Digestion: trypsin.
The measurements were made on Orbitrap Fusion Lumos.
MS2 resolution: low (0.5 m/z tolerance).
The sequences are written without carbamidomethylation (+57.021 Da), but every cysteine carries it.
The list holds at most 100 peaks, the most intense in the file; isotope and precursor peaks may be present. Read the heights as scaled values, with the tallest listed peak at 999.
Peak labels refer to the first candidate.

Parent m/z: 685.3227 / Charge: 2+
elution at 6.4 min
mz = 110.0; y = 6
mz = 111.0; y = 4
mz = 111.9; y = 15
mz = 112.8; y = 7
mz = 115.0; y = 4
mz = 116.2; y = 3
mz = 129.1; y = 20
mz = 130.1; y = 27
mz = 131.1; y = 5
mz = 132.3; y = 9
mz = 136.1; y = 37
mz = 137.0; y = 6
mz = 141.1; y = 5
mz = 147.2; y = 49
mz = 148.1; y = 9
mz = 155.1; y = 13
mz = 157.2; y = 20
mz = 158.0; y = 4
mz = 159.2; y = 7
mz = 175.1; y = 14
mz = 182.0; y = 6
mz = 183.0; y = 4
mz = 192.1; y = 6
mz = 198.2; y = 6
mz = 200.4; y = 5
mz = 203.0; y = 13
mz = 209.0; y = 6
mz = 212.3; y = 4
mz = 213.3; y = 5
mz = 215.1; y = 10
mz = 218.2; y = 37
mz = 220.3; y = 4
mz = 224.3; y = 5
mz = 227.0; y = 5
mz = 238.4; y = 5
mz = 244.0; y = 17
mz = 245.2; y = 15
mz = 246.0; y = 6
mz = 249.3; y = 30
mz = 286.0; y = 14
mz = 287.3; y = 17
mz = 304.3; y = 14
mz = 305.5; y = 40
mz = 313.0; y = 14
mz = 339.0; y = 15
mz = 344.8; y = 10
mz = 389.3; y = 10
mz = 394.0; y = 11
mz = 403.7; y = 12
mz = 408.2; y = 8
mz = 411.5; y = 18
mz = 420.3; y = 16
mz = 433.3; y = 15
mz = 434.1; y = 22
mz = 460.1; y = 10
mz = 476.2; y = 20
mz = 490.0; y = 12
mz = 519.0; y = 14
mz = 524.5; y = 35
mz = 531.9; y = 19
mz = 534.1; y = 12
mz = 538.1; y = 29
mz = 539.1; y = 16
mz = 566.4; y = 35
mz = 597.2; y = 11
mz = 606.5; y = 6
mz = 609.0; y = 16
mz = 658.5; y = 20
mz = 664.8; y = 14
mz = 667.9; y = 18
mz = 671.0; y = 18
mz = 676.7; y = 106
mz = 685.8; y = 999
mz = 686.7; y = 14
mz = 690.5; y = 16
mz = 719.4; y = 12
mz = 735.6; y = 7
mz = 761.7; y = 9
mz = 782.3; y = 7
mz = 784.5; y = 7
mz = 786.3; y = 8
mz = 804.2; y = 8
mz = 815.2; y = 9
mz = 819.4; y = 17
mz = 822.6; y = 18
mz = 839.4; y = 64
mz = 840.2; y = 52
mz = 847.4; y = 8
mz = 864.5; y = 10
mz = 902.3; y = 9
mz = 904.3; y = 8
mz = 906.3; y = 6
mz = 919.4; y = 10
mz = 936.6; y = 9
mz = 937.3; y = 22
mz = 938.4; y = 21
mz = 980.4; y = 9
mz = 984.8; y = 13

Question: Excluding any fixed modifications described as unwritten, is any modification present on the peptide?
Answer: No, none to report.

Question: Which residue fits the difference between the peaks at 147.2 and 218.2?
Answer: Here the gap is 71.0, a match for alanine (A) with its residue mass of 71.0.

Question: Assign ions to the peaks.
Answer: 147.2 is y1, 218.2 is y2, 305.5 is y3, 919.4 is y9, 304.3 is b2, 566.4 is b4, 782.3 is b6, 839.4 is b7, 936.6 is b8, 129.1 is y1-H2O, 130.1 is y1-NH3, 786.3 is y8-H2O, 433.3 is b3-H2O, 676.7 is precursor-H2O++

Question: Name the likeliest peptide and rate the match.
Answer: {"FRFDESGPESAK": "near certain, 99%"}